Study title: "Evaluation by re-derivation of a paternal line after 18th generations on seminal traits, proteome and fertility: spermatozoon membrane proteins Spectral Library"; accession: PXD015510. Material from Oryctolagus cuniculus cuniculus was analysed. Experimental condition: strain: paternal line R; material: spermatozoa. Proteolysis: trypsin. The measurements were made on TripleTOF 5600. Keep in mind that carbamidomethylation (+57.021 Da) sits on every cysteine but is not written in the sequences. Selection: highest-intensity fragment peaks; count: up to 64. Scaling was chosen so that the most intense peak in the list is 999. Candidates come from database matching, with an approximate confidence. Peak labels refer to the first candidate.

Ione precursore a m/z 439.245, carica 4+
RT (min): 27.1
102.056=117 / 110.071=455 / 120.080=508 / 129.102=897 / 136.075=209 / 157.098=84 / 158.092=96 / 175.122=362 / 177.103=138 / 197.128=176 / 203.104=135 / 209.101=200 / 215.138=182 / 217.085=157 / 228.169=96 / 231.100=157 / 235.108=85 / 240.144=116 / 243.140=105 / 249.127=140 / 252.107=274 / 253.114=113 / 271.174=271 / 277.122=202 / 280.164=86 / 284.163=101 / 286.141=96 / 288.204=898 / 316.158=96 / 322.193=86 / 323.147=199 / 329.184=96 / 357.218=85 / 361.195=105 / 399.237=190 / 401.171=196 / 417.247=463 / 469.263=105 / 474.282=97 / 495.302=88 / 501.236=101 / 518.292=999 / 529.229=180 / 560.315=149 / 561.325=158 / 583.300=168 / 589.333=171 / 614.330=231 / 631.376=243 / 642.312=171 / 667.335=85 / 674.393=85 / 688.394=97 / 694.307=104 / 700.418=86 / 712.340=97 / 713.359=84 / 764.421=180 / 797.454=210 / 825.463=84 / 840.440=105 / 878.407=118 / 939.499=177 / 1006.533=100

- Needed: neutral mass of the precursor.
  1752.951 Da, obtained as 4 × (m/z − 1.00728).

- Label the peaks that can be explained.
  y1 +R at 175.122, y2 +I at 288.204, y3 +E at 417.247, y4 +T at 518.292, y5 +L at 631.376, b2 +VK at 228.169, b3 +E at 357.218, b6 +FLA at 688.394, b7 +H at 825.463, b8 +N at 939.499, y1-NH3 at 158.092, y2-NH3 at 271.174, y3-H2O at 399.237, y7-H2O at 797.454, internal LT-H2O at 197.128, internal AH at 209.101, internal LT at 215.138, internal HN at 252.107, internal AHN at 323.147, imm E at 102.056, imm H at 110.071, imm F at 120.080

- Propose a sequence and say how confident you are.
  VKEFLAHNPSLTEIR
How sure: firm, 98%
Other contenders: none

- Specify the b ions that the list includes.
  b2, b3, b6, b7 and b8.

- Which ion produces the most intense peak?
  m/z 518.292 is labelled y4, which refers to the last 4 residues (TEIR), charge 1+.